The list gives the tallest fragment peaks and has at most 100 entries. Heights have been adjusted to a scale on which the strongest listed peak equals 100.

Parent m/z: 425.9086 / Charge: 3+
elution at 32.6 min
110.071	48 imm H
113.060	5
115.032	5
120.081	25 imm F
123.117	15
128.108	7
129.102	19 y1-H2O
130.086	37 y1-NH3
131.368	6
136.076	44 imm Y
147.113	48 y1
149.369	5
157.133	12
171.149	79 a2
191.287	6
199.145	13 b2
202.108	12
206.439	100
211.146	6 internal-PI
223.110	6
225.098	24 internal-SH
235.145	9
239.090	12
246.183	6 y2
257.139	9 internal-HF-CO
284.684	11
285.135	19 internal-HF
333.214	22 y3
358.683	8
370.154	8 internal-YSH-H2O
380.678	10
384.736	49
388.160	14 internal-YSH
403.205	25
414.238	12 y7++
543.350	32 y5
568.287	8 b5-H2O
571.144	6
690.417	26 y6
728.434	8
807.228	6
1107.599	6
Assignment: VVYSHFPISVK (prob. 0.99)
Modified residues: none | Error: +1.3 ppm | Intensity explained: 60% | Bonds covered: 7 of 10 | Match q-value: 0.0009 | Protein match: Large ribosomal subunit protein uL6 (rpl6, Q8U015) | Position in protein: 92-102 | Observed mass: 1274.704 Da

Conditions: Sampled organism(s): Pyrococcus furiosus. The sample: strain: HisOnly; material: His-tag affinity eluate from cell lysate; genotype: plasmid expressing 6xHis-tag only; treatment: pulldown bait: His-tag only (control); time: 12 hours growth; medium: half-strength SME with yeast extract, peptone, pyruvate; setting: 95 °C, anaerobic. Digestion enzyme: trypsin. Instrument used: Q Exactive HF.